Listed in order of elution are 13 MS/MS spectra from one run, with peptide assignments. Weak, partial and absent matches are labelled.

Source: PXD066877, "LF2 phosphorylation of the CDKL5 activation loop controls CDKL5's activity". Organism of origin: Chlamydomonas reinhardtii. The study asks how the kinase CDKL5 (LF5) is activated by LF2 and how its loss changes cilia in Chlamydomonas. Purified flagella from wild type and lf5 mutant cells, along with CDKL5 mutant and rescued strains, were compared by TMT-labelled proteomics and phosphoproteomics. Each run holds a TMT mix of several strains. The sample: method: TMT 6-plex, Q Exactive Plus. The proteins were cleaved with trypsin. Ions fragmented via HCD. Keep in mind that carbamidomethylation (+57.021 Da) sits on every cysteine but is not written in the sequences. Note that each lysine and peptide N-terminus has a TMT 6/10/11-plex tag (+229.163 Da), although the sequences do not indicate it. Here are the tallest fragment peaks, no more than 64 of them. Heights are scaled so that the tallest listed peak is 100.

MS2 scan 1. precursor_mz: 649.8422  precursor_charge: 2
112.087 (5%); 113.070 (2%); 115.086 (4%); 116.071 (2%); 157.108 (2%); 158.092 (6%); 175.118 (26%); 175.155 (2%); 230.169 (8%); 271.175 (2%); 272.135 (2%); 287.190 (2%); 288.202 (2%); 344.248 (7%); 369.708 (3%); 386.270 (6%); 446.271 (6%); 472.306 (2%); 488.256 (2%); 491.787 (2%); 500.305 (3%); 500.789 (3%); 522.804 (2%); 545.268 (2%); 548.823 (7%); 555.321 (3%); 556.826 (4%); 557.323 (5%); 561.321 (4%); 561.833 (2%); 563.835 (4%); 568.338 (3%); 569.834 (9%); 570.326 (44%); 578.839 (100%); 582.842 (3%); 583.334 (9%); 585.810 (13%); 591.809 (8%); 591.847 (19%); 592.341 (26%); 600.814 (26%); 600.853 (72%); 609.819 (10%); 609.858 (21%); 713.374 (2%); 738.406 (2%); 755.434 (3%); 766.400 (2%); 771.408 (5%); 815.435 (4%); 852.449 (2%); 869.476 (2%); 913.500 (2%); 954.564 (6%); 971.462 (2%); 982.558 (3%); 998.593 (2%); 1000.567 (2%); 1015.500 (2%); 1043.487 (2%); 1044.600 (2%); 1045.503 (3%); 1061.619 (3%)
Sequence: RAQTS[Phospho]GTLR
Match probability: 0.70
Not ruled out: RAQT[Phospho]SGTLR (confidence 0.25)
The doubt is over which residue is modified.
Peak assignments (first sequence):
600.853	prec-H3PO4(2+)
175.118	y1
230.169	tag ion
158.092	y1-NH3
386.270	b1
446.271	y4
112.087	immonium R-NH3
815.435	y8-H3PO4
568.338	b3-NH3
755.434	b5-H3PO4
288.202	y2
157.108	y1-H2O
913.500	b7-H3PO4
271.175	y2-NH3

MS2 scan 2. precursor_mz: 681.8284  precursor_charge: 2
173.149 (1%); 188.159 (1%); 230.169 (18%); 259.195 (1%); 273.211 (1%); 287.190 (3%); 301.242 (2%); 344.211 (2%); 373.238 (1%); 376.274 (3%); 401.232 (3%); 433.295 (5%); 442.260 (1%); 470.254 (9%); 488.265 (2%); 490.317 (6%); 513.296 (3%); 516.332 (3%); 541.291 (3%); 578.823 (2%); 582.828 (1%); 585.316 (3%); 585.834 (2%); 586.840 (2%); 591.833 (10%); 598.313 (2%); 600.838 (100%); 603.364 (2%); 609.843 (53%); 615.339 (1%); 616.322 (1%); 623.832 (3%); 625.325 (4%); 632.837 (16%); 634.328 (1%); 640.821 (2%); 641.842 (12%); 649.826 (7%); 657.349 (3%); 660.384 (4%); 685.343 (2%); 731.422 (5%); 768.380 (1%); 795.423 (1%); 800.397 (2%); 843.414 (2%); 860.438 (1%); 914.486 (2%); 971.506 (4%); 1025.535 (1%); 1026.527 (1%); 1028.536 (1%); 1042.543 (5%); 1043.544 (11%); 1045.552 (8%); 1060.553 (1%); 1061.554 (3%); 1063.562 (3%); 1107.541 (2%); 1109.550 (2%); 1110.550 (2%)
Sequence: GGGSAGS[Phospho]M[Oxidation]GK
Match probability: 0.50
Not ruled out: GGGS[Phospho]AGSM[Oxidation]GK (confidence 0.40)
The doubt is over which residue is modified.
Peak assignments (first sequence):
230.169	tag ion
632.837	prec-H3PO4(2+)
470.254	b4-H2O
649.826	prec-CH4SO(2+)
433.295	y2
401.232	b3
516.332	y3-CH4SO
287.190	b1
376.274	y1
541.291	b5-H2O
685.343	b7-H3PO4
598.313	b6-H2O
344.211	b2
488.265	b4
373.238	a3
616.322	b6
259.195	a1

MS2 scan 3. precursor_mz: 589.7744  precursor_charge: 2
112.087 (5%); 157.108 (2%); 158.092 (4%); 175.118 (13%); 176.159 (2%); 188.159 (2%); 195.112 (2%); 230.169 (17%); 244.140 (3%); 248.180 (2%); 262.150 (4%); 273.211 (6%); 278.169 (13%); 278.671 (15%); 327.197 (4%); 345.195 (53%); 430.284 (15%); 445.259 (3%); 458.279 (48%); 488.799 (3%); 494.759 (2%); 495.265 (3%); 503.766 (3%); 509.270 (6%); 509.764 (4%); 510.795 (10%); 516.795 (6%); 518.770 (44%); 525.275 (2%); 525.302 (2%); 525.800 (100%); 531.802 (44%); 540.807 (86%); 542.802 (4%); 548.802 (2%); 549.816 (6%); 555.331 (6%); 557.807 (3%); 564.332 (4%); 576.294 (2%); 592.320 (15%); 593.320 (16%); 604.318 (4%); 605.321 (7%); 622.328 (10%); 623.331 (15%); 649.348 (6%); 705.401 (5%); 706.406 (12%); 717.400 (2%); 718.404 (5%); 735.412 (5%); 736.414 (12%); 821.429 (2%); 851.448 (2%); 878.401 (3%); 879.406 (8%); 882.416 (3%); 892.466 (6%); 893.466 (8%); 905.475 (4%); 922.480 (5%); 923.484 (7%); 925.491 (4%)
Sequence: GTGFGTS[Phospho]SR
Match probability: 0.50
Not ruled out: GTGFGTSS[Phospho]R (confidence 0.20); GTGFGT[Phospho]SSR (confidence 0.20)
The doubt is over which residue is modified.
Peak assignments (first sequence):
230.169	tag ion
175.118	y1
649.348	b5
112.087	immonium R-NH3
158.092	y1-NH3
262.150	y2
445.259	b3
244.140	y2-H2O
157.108	y1-H2O

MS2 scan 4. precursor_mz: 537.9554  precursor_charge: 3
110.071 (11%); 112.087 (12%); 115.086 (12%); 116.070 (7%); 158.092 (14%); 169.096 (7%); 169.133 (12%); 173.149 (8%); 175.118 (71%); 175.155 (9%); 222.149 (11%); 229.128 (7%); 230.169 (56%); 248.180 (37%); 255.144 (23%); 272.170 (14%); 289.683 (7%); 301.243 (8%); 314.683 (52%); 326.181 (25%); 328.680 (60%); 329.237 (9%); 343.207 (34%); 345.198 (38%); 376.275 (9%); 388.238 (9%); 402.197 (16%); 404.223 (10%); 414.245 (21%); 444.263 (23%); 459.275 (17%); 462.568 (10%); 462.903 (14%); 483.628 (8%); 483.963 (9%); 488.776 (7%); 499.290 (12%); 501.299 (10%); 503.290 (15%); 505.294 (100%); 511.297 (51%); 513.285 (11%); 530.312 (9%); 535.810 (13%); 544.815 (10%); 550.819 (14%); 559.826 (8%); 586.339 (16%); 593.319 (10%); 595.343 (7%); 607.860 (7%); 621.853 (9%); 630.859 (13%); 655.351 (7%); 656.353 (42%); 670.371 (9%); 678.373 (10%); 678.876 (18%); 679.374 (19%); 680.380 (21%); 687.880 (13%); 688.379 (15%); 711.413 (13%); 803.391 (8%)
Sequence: VDS[Phospho]TKEAAPR
Match probability: 0.98
Peak assignments:
505.294	prec-H3PO4(3+)
175.118	y1
230.169	tag ion
343.207	y3
326.181	y3-NH3
255.144	y2-NH3
444.263	b2
414.245	y4
586.339	b7-H3PO4(2+)
272.170	y2
550.819	b6-H3PO4(2+)
158.092	y1-NH3
535.810	y8-H3PO4(2+)
112.087	immonium R-NH3
513.285	b3-H3PO4
593.319	y9-H3PO4(2+)
501.299	y7(2+)
621.853	b8-H3PO4(2+)
329.237	b1
301.243	a1

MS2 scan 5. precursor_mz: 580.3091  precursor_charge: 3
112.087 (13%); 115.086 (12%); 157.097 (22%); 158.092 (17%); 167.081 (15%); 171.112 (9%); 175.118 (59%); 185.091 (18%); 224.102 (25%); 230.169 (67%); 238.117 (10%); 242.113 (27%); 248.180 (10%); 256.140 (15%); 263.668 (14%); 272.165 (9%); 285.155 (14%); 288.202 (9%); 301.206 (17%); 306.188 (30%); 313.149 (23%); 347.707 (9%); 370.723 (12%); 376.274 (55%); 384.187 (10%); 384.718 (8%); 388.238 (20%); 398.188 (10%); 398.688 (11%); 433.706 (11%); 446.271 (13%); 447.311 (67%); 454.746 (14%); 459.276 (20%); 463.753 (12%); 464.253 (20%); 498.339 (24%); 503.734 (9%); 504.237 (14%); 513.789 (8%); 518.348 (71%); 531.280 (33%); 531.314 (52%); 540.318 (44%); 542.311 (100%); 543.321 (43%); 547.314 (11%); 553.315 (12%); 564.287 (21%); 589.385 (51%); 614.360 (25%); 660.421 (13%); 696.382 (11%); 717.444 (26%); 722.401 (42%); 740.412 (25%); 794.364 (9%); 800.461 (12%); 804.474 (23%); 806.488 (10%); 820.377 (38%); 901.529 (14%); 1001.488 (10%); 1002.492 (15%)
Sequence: ASAT[Phospho]PTPSGAAAAK
Match probability: 0.98
Peak assignments:
542.311	b4-H3PO4
518.348	y3
447.311	y2
230.169	tag ion
376.274	y1
589.385	y4
820.377	b6-H2O
242.113	int PSG
717.444	y6
740.412	b6-H3PO4
224.102	int PSG-H2O
804.474	y7
313.149	int PSGA
459.276	b3
388.238	b2
301.206	b1
285.155	int AAAA
901.529	y8
660.421	y5
384.187	int PSGAA

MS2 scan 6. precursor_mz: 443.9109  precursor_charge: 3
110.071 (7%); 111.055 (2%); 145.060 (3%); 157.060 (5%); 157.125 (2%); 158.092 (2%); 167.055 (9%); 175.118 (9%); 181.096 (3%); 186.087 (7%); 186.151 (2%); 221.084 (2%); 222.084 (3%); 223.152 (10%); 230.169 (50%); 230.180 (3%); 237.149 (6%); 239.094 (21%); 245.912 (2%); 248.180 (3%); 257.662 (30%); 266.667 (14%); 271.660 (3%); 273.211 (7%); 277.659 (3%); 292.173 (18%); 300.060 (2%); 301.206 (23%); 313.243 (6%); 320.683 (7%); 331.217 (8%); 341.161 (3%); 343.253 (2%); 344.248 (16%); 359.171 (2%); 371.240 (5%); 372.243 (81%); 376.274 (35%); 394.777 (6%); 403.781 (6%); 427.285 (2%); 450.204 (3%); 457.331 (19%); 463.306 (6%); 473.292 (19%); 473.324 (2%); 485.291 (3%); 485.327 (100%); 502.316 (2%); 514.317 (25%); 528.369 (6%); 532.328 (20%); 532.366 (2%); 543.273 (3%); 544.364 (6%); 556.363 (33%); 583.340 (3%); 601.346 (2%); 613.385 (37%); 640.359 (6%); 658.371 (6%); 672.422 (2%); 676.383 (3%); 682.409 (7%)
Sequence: AALAGSSS[Phospho]K
Match probability: 0.80
Not ruled out: AALAGSS[Phospho]SK (confidence 0.20)
The doubt is over which residue is modified.
Peak assignments (first sequence):
485.327	b3
372.243	b2
230.169	tag ion
613.385	b5
376.274	y1
556.363	b4
301.206	b1
532.328	y3-H3PO4
457.331	a3
344.248	a2
266.667	y3-H3PO4(2+)
223.152	y2-H3PO4(2+)
682.409	b6-H2O
273.211	a1
528.369	a4
543.273	y2
145.060	int GS
676.383	y5-H3PO4
359.171	y4(2+)

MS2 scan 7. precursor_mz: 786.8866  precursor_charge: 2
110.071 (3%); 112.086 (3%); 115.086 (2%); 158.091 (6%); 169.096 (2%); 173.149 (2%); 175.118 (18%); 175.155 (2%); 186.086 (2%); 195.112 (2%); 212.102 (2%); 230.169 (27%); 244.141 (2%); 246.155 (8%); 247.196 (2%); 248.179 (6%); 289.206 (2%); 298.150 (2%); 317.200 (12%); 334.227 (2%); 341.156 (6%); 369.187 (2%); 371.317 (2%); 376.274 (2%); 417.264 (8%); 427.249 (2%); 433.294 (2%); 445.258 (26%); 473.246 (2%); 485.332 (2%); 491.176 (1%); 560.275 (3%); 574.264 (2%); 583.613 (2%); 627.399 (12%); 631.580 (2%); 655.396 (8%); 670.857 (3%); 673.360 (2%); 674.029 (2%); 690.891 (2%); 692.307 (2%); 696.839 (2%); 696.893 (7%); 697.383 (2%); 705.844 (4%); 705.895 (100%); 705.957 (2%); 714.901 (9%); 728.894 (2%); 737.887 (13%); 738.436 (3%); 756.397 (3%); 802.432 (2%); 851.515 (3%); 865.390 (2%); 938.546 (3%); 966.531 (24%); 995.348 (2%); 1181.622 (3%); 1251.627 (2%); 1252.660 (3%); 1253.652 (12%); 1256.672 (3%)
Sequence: SQPIM[Oxidation]LSS[Phospho]ASAR
Match probability: 0.75
Not ruled out: SQPIM[Oxidation]LS[Phospho]SASAR (confidence 0.15); SQPIM[Oxidation]LSSAS[Phospho]AR (confidence 0.05)
The doubt is over which residue is modified.
Peak assignments (first sequence):
230.169	tag ion
445.258	b2
175.118	y1
737.887	prec-H3PO4(2+)
627.399	a4
317.200	b1
246.155	y2
655.396	b4
417.264	a2
158.091	y1-NH3
738.436	b5-CH4SO
938.546	b7-CH4SO
112.086	immonium R-NH3
851.515	b6-CH4SO
560.275	y6-H3PO4
673.360	y7-H3PO4
289.206	a1
802.432	b5
473.246	y5-H3PO4
427.249	b2-H2O

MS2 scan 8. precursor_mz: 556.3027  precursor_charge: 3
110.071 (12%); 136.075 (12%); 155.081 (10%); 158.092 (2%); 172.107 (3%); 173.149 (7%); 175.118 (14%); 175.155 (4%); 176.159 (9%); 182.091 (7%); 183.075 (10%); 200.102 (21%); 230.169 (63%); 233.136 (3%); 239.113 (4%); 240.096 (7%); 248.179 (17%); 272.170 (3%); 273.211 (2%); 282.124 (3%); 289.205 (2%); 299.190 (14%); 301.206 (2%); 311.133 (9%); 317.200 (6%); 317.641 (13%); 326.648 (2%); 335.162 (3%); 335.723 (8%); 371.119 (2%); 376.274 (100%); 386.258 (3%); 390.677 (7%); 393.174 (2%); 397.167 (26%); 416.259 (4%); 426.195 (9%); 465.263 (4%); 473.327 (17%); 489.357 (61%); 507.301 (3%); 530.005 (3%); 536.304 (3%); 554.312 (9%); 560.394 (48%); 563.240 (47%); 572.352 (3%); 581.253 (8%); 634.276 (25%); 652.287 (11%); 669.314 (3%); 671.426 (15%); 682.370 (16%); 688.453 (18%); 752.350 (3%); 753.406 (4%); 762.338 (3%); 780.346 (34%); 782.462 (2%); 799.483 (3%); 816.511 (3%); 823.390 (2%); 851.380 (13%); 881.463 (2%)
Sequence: S[Phospho]PSAQAQQAIK
Match probability: 0.99
Peak assignments:
376.274	y1
230.169	tag ion
489.357	y2
560.394	y3
563.240	b3-H2O
780.346	b5
397.167	b1
634.276	b4-H2O
200.102	int AQ
688.453	y4
682.370	b5-H3PO4
671.426	y4-NH3
851.380	b6
652.287	b4
554.312	b4-H3PO4
581.253	b3
753.406	b6-H3PO4
762.338	b5-H2O
799.483	y5-NH3
816.511	y5
172.107	int AQ-CO
752.350	a5
823.390	a6
881.463	b7-H3PO4

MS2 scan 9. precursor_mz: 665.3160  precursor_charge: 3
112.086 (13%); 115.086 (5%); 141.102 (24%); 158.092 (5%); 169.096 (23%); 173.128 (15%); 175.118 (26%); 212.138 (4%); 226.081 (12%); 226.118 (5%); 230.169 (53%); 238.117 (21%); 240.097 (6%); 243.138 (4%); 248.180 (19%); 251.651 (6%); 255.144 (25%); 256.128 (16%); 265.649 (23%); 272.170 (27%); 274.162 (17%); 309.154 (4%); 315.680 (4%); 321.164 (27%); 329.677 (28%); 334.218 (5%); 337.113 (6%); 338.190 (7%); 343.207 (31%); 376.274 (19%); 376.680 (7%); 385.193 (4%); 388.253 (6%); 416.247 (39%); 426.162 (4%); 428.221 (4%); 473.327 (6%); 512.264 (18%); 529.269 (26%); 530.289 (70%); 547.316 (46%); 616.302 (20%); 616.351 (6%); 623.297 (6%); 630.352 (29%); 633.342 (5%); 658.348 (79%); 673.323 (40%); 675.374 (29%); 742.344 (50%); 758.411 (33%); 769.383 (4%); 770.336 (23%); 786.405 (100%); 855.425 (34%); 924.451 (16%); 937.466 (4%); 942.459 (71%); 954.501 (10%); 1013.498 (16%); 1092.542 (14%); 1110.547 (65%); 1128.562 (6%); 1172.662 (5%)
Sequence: WNQQPASLS[Phospho]GSGEAPR
Match probability: 0.98
Peak assignments:
786.405	b4
658.348	b3
942.459	y10-H3PO4
530.289	b2
1110.547	y12-H3PO4
230.169	tag ion
742.344	y8-H3PO4
673.323	y7
416.247	b1
855.425	y9-H3PO4
758.411	a4
343.207	y3
630.352	a3
272.170	y2
529.269	y5
175.118	y1
255.144	y2-NH3
141.102	int PA-CO
169.096	int PA
238.117	int PAS-H2O
616.302	y6
256.128	int PAS
1013.498	y11-H3PO4
112.086	immonium R-NH3
954.501	b6
388.253	a1
226.118	int QP
158.092	y1-NH3
428.221	y9-H3PO4(2+)
769.383	b4-NH3
937.466	b6-NH3

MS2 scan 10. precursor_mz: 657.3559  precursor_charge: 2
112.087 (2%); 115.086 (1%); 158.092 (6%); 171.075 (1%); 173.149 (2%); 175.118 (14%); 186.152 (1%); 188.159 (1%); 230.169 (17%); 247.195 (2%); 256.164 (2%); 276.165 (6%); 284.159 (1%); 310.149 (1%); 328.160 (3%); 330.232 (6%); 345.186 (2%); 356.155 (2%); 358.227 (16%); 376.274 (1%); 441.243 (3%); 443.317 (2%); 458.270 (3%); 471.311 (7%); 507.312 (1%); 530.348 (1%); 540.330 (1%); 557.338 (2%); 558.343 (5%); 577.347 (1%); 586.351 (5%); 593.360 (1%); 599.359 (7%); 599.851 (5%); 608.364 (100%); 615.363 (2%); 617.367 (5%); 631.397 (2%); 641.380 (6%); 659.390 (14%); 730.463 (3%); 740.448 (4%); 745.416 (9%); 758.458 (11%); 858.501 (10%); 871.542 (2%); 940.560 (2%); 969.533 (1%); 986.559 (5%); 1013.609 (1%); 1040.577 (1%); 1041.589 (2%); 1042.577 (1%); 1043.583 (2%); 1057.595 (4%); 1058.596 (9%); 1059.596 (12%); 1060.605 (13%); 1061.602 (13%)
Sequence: QLSTVLS[Phospho]TR
Match probability: 0.98
Peak assignments:
608.364	prec-H3PO4(2+)
230.169	tag ion
358.227	b1
175.118	y1
659.390	b4
758.458	b5
858.501	y8-H3PO4
745.416	y7-H3PO4
471.311	b2
276.165	y2
330.232	a1
158.092	y1-NH3
641.380	b4-H2O
558.343	b3
740.448	b5-H2O
328.160	y5(2+)
730.463	a5
458.270	y4-H3PO4
871.542	b6
940.560	b7-H3PO4
345.186	y3-H3PO4
557.338	y5-H3PO4
112.087	immonium R-NH3
443.317	a2
631.397	a4
530.348	a3
540.330	b3-H2O

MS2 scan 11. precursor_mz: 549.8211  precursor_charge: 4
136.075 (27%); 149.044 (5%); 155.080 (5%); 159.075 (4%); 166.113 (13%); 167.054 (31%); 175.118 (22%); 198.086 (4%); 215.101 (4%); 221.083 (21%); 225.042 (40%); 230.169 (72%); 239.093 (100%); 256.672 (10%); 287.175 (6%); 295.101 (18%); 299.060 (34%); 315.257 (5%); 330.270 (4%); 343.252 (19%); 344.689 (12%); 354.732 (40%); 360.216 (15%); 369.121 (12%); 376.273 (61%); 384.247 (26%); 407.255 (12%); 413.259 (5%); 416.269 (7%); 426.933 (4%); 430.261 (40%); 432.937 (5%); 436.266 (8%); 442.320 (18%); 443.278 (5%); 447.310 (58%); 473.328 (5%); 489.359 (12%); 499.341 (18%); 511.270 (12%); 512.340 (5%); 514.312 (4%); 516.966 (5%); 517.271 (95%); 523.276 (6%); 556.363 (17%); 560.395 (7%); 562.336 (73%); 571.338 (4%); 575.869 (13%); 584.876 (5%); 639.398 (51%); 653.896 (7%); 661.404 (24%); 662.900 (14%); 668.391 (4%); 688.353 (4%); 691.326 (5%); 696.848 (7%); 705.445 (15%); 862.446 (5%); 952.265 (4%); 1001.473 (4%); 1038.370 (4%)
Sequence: LVGGT[Phospho]PGKSSLVDAK
Match probability: 0.80
Not ruled out: LVGGTPGKSS[Phospho]LVDAK (confidence 0.10); LVGGTPGKS[Phospho]SLVDAK (confidence 0.10)
The doubt is over which residue is modified.
Peak assignments (first sequence):
562.336	y3
230.169	tag ion
376.273	y1
447.310	y2
639.398	b5-H3PO4
661.404	y4
343.252	b1
442.320	b2
499.341	b3
556.363	b4
662.900	b10-H3PO4(2+)
575.869	b8-H3PO4(2+)
512.340	int PGK
315.257	a1

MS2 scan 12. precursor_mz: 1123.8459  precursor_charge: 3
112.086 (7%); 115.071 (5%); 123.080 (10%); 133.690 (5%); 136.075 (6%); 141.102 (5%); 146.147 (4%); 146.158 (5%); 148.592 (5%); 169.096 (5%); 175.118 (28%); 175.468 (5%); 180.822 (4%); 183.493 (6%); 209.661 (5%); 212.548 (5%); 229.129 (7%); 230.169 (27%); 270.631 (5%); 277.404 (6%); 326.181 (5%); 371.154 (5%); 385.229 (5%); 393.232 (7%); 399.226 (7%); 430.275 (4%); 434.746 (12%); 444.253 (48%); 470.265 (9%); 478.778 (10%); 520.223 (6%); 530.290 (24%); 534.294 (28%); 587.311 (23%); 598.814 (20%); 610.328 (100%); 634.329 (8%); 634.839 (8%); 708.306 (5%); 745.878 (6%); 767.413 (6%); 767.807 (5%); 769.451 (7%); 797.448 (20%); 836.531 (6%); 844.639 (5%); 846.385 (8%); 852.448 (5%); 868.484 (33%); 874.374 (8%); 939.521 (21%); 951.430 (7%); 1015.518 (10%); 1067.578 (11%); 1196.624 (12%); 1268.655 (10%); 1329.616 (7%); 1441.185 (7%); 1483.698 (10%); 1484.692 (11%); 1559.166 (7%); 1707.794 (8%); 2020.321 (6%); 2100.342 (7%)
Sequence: YHGPLAAQEAM[Oxidation]GTESPGPGCYELPS[Phospho]PTAR
Match probability: 0.99
Peak assignments:
610.328	y6-H3PO4
444.253	y4
868.484	b6
175.118	y1
534.294	b8(2+)
230.169	tag ion
530.290	b2
587.311	b3
939.521	b7
797.448	b5
598.814	b9(2+)
434.746	b6(2+)
1196.624	b9
1484.692	y14-H3PO4 isotope
1067.578	b8
1015.518	y9-H3PO4
1483.698	y14-H3PO4
470.265	b7(2+)
634.329	b10(2+)
769.451	a5
1329.616	y12-H3PO4
112.086	immonium R-NH3
393.232	b1
229.129	y2-NH3
399.226	b5(2+)
136.075	immonium Y
852.448	y8-H3PO4
371.154	int ESPG
708.306	y6

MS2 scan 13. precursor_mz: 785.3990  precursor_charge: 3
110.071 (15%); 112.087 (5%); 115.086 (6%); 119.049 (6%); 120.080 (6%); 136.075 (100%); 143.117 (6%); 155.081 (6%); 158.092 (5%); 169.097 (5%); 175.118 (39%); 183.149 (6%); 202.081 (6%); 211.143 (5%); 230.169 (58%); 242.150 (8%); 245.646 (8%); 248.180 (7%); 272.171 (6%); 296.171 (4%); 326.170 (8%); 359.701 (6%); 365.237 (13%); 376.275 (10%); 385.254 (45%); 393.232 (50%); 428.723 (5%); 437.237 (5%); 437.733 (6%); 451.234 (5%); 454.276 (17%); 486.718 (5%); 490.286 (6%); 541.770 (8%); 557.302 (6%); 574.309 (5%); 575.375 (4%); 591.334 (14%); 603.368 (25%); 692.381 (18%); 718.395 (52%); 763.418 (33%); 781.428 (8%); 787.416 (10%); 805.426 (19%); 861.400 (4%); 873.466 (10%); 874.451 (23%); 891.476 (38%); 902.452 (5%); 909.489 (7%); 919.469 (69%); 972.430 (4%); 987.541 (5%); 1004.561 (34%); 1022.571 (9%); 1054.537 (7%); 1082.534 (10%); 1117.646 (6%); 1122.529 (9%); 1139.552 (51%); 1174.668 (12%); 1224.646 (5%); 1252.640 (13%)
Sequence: YPLDSNYGIIQATHS[Phospho]PLR
Match probability: 0.99
Peak assignments:
136.075	immonium Y
919.469	b6
230.169	tag ion
718.395	b4
1139.552	b8
393.232	b1
385.254	y3
175.118	y1
891.476	y8-H3PO4
1004.561	y9-H3PO4
763.418	y7-H3PO4
603.368	b3
805.426	b5
692.381	y6-H3PO4
454.276	y4-H3PO4
110.071	immonium H
591.334	y5-H3PO4
365.237	a1
1252.640	b9
1174.668	y11-H3PO4
1082.534	b7
787.416	b5-H2O
1122.529	b8-NH3
326.170	int PLD
242.150	int IQ
1054.537	a7
202.081	int SN
183.149	int PL-CO
490.286	b2
1117.646	y10-H3PO4
112.087	immonium R-NH3
1224.646	a9
158.092	y1-NH3
486.718	y8-NH3(2+)
211.143	int PL
575.375	a3
861.400	y7
296.171	y5-H3PO4(2+)
972.430	y8-NH3